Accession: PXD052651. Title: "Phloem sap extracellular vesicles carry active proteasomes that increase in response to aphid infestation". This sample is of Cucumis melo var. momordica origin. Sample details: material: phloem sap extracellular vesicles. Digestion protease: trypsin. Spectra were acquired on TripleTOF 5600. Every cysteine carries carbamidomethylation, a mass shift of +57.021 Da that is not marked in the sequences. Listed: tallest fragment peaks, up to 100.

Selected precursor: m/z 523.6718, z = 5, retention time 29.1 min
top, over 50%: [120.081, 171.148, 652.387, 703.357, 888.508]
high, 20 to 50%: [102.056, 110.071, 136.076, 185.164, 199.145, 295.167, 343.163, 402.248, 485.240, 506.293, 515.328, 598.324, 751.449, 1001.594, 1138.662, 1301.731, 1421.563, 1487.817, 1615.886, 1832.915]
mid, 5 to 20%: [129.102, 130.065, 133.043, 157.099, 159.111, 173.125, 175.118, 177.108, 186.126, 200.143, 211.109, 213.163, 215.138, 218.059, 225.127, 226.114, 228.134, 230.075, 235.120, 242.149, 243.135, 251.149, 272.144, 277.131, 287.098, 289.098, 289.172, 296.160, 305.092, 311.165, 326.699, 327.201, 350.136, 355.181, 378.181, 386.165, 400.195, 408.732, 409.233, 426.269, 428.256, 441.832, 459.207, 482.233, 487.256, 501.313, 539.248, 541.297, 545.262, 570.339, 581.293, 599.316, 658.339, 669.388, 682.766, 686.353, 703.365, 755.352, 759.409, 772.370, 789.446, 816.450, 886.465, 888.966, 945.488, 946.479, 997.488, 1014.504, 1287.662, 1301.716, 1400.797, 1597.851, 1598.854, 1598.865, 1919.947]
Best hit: VVINDGPSGCQSVYHLHVHLLGGR
Reliability: 0.99
Other contenders: n/a
Modifications: only the fixed ones
Formula: C114H180N36O33S
Monoisotopic mass: 2613.3234 Da
Matched intensity: 49%
Bond coverage: 18 of 23
Organism: Cucumis melo
Order taken from the database: I3-N4, G9-C10, L21-G23
Assigned peaks: 175.118 (y1), 402.248 (y4), 515.328 (y5), 652.387 (y6), 326.699 (y6(2+)), 751.449 (y7), 888.508 (y8), 1001.594 (y9), 501.313 (y9(2+)), 1138.662 (y10), 1301.716 (y11), 1400.797 (y12), 1487.817 (y13), 1615.886 (y14), 1832.915 (y16), 1919.947 (y17), 199.145 (b2), 426.269 (b4), 541.297 (b5), 598.324 (b6), 1597.851 (y14-18), 1598.854 (y14-17), 581.293 (b6-17), 171.148 (a2), 218.059 (GC internal), 228.134 (IN internal), 230.075 (ND internal), 251.149 (HL internal), 287.098 (NDG internal), 305.092 (SGC internal), 327.201 (VIN internal), 343.163 (IND internal), 400.195 (VYH internal), 110.071 (imm. H), 133.043 (imm. C(cam)), 136.076 (imm. Y), 1598.865 (y14-18 M+1)